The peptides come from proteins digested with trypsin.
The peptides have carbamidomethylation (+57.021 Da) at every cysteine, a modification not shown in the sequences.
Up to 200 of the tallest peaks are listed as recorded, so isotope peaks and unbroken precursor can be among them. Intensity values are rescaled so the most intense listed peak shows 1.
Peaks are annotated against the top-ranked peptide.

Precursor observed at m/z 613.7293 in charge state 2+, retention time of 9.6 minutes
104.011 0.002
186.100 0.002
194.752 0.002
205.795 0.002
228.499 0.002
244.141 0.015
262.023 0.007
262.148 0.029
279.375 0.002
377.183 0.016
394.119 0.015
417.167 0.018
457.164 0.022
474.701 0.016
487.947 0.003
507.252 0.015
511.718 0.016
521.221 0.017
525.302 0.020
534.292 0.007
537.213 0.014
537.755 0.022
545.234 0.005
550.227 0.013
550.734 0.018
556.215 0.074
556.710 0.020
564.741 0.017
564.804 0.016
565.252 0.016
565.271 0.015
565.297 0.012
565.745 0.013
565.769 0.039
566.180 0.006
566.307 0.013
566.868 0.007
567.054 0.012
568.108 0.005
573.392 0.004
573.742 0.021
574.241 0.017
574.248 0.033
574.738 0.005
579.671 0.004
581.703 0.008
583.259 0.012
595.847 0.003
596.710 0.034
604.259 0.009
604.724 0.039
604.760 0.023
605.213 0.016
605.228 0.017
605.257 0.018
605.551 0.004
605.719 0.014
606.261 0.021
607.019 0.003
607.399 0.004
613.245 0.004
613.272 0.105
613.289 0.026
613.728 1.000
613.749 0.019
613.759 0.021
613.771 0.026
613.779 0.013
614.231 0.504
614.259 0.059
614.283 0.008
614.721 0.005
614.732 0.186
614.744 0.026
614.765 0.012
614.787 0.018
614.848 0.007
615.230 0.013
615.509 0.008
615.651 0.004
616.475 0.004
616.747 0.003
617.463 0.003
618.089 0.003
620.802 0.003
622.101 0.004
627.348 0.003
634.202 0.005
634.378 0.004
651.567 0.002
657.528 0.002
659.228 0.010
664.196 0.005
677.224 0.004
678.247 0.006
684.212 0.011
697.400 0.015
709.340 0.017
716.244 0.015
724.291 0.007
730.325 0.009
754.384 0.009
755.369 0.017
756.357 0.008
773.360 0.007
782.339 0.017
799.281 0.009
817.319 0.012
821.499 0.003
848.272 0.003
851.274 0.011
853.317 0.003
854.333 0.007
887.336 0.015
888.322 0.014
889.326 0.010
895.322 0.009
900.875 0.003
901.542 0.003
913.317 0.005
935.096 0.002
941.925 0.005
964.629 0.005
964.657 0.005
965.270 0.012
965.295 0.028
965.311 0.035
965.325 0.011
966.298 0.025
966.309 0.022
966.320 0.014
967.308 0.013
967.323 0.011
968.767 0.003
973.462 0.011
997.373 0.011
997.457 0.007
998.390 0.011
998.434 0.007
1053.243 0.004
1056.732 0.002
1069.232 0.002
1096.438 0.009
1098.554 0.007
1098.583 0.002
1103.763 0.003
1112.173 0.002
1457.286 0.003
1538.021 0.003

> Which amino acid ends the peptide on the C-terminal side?
R, arginine.

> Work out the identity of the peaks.
y2 +SR at 262.148, y3 +D at 377.183, y5 +GY[Phospho] at 677.224, y6 2+ +R at 417.167, y8 2+ +YD at 556.215, b3 +DYD at 394.119, b4 +R at 550.227, b7 +GY[Phospho]D at 965.311, y2-H2O at 244.141, y5-H2O at 659.228, parent-H3PO4 2+ at 564.741, parent-H2O 2+ at 604.724, parent-NH3 2+ at 605.213, parent 2+ at 613.728, parent-H2O 2+ 13C at 605.228, b7 13C at 966.309, b7 13C2 at 967.308

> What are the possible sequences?
* DYDRGY[Phospho]DSR (almost certain, 98%)

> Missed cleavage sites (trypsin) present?
1 skipped, after R4.